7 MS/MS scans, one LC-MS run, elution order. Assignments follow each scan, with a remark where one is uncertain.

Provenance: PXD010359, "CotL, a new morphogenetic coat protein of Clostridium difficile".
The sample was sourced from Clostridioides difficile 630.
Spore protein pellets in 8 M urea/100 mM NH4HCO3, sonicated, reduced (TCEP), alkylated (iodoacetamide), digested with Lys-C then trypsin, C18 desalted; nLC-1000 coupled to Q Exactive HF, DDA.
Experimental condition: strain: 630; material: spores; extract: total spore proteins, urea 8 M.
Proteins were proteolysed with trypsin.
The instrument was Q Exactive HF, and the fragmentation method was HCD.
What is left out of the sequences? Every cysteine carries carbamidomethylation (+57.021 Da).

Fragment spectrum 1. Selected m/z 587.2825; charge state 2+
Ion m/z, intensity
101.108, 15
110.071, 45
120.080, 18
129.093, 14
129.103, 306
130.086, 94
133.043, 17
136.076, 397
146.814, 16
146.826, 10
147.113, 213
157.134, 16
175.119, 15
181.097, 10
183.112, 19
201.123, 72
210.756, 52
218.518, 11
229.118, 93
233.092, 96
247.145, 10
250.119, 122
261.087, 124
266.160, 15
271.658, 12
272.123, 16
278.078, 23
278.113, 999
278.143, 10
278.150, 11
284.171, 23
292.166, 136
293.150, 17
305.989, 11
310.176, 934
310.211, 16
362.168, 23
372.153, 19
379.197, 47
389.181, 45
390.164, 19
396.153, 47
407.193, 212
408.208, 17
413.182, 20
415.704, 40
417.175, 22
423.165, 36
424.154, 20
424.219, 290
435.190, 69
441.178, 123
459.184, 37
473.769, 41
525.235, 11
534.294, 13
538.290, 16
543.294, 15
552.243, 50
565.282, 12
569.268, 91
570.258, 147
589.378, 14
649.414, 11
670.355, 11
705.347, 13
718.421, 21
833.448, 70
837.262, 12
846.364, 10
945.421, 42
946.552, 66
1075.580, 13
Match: no peptide assigned
Neutral mass: 1172.550 Da

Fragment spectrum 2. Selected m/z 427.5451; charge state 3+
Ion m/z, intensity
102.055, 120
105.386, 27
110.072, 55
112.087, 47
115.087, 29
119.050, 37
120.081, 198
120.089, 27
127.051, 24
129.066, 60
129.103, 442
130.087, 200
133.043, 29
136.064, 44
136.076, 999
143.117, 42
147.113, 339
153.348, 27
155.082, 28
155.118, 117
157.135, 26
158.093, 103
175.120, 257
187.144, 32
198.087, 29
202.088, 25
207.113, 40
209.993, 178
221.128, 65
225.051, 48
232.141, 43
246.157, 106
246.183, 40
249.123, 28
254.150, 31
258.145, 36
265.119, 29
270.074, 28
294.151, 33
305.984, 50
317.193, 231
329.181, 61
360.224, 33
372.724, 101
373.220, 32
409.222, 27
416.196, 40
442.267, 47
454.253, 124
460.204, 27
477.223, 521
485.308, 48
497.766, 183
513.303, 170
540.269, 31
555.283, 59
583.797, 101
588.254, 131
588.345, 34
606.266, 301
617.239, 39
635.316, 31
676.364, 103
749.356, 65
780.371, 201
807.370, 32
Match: NGDSYRIDNVK
Match probability: 99%
Mods: none
Cleavages seen: 9 of 10
Neutral mass: 1279.613 Da
Annotated peaks:
136.076 imm(Y)
129.103 y1-H2O
147.113 y1
130.087 y1-NH3
497.766 y8^2+
454.253 y7^2+
583.797 y10^2+
372.724 y6^2+
555.283 y9^2+
112.087 imm(R-NH3)
246.183 y2
588.345 y5
360.224 y3
270.074 b3-NH3

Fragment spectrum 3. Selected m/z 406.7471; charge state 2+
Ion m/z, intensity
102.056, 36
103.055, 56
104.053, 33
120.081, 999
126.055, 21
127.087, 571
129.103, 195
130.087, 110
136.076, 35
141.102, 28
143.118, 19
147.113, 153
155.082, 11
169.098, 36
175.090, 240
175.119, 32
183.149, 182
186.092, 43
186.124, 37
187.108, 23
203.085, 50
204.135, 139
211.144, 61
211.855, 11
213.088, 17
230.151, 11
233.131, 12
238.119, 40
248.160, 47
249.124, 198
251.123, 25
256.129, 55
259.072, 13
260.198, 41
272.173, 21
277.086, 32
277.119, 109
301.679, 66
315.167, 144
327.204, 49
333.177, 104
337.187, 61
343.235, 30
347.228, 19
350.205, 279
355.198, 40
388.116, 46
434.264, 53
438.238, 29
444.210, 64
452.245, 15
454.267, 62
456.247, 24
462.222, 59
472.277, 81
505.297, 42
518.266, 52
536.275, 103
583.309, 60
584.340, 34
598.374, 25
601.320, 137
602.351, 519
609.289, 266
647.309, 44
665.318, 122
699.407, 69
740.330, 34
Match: LPPASVTK
Match probability: 99%
Mods: none
Cleavages seen: 7 of 7
Neutral mass: 811.480 Da
Annotated peaks:
602.351 y6
350.205 y7^2+
129.103 y1-H2O
183.149 a2
147.113 y1
130.087 y1-NH3
699.407 y7
301.679 y6^2+
211.144 b2
256.129 int PAS
434.264 y4
248.160 y2
505.297 y5
355.198 int PASV
238.119 int PAS-H2O
584.340 y6-H2O
456.247 int PASVT
347.228 y3
230.151 y2-H2O
Probably co-isolated: AMFEEGK, charge 2, m/z 406.19; its peaks: b2 203.085, y2 204.135, y3 333.177, y4 462.222, y5 609.289, y6 740.330

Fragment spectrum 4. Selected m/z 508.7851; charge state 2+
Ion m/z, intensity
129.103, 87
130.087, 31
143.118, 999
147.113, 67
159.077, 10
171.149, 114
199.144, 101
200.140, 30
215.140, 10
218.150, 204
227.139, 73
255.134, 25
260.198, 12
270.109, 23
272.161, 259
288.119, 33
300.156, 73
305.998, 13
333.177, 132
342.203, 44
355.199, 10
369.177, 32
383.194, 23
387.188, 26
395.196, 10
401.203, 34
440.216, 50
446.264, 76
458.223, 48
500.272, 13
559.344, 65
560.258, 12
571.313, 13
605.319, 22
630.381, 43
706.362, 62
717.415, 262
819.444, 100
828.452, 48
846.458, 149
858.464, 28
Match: EGISLEQIK
Match probability: 85%
Alternatives: other (15%)
Mods: none
Cleavages seen: 5 of 8
Neutral mass: 1015.556 Da
Annotated peaks:
717.415 y6
272.161 a3
129.103 y1-H2O
300.156 b3
147.113 y1
458.223 int SLEQ
630.381 y5
369.177 b4-H2O
130.087 y1-NH3
387.188 b4
500.272 b5
260.198 y2
159.077 a2

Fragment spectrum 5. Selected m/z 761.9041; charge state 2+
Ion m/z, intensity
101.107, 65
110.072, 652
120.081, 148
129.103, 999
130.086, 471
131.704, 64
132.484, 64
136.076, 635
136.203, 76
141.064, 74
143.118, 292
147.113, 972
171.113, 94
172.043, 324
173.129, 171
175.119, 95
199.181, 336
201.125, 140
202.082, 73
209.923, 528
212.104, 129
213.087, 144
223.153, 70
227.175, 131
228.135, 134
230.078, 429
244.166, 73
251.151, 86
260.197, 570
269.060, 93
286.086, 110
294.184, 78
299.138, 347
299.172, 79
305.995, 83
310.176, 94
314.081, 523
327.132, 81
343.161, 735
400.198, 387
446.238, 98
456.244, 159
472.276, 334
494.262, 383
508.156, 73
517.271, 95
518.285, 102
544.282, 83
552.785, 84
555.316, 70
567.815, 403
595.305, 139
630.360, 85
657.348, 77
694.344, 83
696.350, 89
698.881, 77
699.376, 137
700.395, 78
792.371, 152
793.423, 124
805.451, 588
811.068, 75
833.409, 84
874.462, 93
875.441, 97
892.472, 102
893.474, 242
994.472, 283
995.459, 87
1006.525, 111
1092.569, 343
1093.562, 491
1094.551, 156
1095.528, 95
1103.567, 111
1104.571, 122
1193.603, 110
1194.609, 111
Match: no peptide assigned
Neutral mass: 1521.794 Da

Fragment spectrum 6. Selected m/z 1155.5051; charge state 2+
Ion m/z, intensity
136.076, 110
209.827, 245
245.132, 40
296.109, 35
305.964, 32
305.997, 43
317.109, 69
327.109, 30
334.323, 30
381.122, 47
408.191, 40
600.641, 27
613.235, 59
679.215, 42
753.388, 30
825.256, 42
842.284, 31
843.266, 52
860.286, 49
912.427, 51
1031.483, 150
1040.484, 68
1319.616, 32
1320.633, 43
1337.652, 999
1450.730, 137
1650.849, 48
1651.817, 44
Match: SNDCYGYIPSIQLSVCYDR
Match probability: 90%
Mods: only the fixed ones
Cleavages seen: 6 of 18
Neutral mass: 2308.996 Da
Annotated peaks:
1337.652 y11
1450.730 y12
136.076 imm(Y)
317.109 b3
1040.484 y8
613.235 y4
843.266 b7-NH3
912.427 y7
860.286 b7
381.122 int CYG
1320.633 y11-NH3
679.215 b6-H2O
842.284 b7-H2O

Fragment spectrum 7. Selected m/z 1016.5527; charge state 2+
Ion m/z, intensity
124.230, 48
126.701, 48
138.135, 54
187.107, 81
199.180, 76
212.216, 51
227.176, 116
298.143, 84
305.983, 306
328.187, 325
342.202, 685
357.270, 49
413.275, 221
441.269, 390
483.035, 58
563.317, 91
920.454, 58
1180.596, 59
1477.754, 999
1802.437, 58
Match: no reliable match
Neutral mass: 2031.091 Da